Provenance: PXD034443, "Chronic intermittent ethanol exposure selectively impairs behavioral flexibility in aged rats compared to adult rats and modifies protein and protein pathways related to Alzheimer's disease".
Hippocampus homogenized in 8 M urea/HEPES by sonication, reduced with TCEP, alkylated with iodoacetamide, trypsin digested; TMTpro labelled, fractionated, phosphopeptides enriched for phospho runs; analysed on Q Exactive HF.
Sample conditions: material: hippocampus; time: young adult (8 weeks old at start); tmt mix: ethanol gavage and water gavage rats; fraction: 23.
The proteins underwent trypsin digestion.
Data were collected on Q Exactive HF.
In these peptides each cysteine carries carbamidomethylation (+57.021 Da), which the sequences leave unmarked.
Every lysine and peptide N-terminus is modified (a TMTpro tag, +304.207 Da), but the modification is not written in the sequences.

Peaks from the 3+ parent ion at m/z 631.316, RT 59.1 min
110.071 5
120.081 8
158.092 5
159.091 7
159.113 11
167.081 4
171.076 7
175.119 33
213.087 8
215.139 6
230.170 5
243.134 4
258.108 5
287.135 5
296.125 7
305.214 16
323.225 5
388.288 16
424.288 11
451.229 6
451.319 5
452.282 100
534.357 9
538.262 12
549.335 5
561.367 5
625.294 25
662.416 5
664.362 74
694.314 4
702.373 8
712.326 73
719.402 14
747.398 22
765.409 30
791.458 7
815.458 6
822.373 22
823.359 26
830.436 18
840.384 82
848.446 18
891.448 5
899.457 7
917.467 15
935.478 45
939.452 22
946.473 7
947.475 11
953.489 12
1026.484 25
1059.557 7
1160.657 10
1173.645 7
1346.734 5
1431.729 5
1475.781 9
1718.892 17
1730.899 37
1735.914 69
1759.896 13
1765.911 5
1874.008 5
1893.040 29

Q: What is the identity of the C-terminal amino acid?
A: Arginine, symbol R.

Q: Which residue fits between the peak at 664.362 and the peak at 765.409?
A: The observed gap, 101.047, agrees with the residue mass of threonine (T), 101.048.

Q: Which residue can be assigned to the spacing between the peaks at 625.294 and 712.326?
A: A residue mass of 87.032, that of serine (S), matches the observed gap of 87.032.

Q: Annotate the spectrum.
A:
immonium F 120.081
y1-NH3 158.092
y1 175.119
internal PD 213.087
y2-NH3 287.135
intact tag 305.214
a1 424.288
y3 451.229
b1 452.282
y4 538.262
b2 549.335
y5 625.294
b3 664.362
y6-H2O 694.314
y6 712.326
b4-H2O 747.398
b4 765.409
y7-H2O 822.373
y7-NH3 823.359
y7 840.384
b5-H2O 848.446
b6-H2O 935.478
y8 939.452
precursor++ 946.473
b6 953.489
y9 1026.484

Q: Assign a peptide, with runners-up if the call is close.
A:
- FPDTTSVQSSSFER [0.99]

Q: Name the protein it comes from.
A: SAFB-like transcription modulator (Sltm, A0A0G2K904), residues 779 to 792; it is shared, with other genes numbering 2.